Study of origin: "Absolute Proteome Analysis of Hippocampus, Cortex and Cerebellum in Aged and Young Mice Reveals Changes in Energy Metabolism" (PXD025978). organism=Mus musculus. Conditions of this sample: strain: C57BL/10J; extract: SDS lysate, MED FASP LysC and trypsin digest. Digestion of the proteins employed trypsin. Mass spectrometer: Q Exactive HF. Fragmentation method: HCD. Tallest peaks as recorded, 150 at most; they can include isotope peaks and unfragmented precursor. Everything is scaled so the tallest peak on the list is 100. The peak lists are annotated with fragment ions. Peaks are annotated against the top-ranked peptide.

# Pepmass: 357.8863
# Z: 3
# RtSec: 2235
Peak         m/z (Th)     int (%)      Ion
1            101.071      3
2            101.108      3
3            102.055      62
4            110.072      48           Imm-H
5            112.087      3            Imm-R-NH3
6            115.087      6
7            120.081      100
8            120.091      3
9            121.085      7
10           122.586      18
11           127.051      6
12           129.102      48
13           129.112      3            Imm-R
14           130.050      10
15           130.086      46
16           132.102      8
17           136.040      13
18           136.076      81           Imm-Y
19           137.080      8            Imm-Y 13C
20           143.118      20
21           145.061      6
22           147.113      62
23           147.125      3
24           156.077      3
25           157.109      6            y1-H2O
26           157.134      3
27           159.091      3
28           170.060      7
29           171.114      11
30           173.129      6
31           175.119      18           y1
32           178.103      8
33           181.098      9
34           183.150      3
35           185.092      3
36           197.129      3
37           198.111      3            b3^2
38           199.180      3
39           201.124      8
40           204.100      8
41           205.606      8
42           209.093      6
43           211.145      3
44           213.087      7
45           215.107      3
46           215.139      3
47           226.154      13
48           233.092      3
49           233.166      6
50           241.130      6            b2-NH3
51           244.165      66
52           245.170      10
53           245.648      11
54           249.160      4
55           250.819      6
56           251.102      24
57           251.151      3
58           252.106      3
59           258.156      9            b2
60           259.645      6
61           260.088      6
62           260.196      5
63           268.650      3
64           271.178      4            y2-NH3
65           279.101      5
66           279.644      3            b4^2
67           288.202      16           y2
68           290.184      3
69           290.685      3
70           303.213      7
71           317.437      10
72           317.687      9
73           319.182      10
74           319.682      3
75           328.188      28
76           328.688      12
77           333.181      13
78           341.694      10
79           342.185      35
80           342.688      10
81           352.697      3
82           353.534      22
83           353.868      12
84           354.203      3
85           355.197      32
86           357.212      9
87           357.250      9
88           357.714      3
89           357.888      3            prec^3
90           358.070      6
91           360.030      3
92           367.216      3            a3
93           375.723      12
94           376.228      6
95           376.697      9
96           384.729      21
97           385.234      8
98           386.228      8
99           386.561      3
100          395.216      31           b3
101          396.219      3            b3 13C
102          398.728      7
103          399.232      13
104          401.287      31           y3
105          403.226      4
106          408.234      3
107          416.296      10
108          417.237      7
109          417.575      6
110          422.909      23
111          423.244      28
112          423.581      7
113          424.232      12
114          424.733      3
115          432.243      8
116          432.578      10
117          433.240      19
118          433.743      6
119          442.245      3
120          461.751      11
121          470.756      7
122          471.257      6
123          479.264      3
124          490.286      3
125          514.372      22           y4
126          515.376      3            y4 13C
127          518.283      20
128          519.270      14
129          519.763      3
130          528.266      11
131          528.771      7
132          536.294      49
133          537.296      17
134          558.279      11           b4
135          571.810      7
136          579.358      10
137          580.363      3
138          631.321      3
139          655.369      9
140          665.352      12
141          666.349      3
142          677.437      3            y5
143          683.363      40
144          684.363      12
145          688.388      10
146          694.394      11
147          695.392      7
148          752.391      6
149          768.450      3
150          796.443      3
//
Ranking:
1. TRHYLLLR, probability 0.99
Modified residues: none
Elemental formula: C49H82N16O11
Calculated monoisotopic mass: 1070.6349 Da
Share of listed intensity explained: 18%
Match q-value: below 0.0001
Species: Mus musculus
Observed mass: 1070.637 Da
Stretches of unproven order: T1-R2